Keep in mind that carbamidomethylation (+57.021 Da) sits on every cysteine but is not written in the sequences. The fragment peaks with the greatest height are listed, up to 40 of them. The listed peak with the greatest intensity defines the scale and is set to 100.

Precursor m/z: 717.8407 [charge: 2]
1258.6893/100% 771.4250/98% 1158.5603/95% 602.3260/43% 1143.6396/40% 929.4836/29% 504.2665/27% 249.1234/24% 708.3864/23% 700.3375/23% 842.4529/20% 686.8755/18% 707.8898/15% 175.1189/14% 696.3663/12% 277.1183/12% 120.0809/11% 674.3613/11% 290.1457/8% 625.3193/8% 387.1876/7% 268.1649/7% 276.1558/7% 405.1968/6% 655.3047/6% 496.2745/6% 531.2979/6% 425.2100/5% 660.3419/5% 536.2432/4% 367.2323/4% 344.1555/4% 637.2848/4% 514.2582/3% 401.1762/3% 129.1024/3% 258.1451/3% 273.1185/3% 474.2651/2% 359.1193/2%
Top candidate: FEGGDSAPAVVEEK, secure
Modified residues: none
Intensity explained: 53%
Bonds covered: 8 of 13
Protein match: Cytochrome b5 heme-binding domain-containing protein (PPAR00522_LOCUS2311, A0A7S0ULC0)
Position in protein: 79-92
Neutral mass: 1433.667 Da
Order not shown by the fragments: F1-E2, G3-D5, A9-V10, E13-K14
Peak labels: 771.4250 y7; 1158.5603 y12; 929.4836 y9; 504.2665 y4; 249.1234 a2; 842.4529 y8; 277.1183 b2; 120.0809 immonium F; 674.3613 y6; 625.3193 PAVVEE internal; 387.1876 y3-H2O; 268.1649 PAV internal; 276.1558 y2; 405.1968 y3; 496.2745 PAVVE internal; 367.2323 PAVV internal; 514.2582 y10-NH3 2+; 129.1024 y1-H2O; 258.1451 y2-H2O; 359.1193 EGGD internal

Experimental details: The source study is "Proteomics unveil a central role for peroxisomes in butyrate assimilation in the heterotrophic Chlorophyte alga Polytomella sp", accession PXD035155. The sample was obtained from Polytomella sp. SAG 198.80. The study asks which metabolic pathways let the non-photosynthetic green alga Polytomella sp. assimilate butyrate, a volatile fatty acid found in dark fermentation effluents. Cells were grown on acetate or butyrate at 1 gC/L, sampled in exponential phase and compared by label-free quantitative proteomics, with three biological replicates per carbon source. Sample conditions: strain: SAG 198.80; material: cells; medium: HBP medium with butyrate (1 gC/L); time: exponential growth phase. The digestion used trypsin. Which instrument? Q Exactive HF.